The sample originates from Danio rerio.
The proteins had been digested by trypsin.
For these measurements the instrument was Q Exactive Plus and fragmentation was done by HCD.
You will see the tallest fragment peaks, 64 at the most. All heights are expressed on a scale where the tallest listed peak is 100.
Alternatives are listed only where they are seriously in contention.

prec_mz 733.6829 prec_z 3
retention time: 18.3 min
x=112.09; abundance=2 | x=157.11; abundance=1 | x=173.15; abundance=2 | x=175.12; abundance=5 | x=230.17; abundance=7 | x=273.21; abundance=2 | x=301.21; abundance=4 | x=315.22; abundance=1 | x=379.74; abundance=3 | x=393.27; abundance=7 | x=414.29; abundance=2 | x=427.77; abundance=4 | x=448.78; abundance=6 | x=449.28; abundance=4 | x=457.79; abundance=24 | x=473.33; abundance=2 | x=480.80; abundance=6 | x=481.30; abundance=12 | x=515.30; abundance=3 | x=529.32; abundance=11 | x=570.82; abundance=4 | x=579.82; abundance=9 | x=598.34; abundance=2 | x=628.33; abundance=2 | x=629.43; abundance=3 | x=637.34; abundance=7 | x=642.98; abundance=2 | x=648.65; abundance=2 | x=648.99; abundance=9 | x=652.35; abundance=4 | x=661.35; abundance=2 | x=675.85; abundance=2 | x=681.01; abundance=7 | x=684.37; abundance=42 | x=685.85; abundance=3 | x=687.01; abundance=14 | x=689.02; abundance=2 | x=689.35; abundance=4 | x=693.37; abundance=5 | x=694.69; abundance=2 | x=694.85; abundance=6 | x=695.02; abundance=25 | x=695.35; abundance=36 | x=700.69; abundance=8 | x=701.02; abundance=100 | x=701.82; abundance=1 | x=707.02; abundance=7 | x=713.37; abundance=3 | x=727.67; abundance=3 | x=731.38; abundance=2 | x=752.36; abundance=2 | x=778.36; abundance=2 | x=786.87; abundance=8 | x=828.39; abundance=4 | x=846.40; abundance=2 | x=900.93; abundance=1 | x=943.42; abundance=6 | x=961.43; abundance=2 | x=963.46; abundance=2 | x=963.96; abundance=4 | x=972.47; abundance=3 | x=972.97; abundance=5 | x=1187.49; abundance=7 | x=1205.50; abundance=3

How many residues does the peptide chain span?
Residues: 14.

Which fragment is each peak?
175.12 y1 +R, 629.43 y3 +PK[+229.1629], 315.22 y3++, 393.27 y4++ +R, 457.79 y5++ +E, 515.30 y6++ +D, 579.82 y7++ +E, 637.34 y8++ +D, 694.85 y9++ +D, 752.36 y10++ +D, 301.21 b1 +[+229.1629]-A, 414.29 b2 +L, 529.32 b3 +D, 157.11 y1-H2O, 448.78 y5-H2O++, 449.28 y5-NH3++, 570.82 y7-H2O++, 628.33 y8-H2O++, 685.85 y9-H2O++, 786.87 y11-H3PO4++, 900.93 y13-H3PO4++, 598.34 b4-H3PO4, 713.37 b5-H3PO4, 828.39 b6-H3PO4, 943.42 b7-H3PO4, 1187.49 b9-H3PO4, 273.21 a1, 701.02 precursor-H3PO4+++, 727.67 precursor-H2O+++, 112.09 imm. R-NH3, 230.17 intact tag

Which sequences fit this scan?
[+229.1629]-ALDS[+79.9663]DDDEDERPK[+229.1629]R [0.99]

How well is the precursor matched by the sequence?
A theoretical m/z of 733.6825 puts the error at +0.5 ppm.

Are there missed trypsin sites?
Total missed: 1 (after K13).

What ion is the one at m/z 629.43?
m/z 629.43 = y3; the last 3 residues (PKR), charge 1+.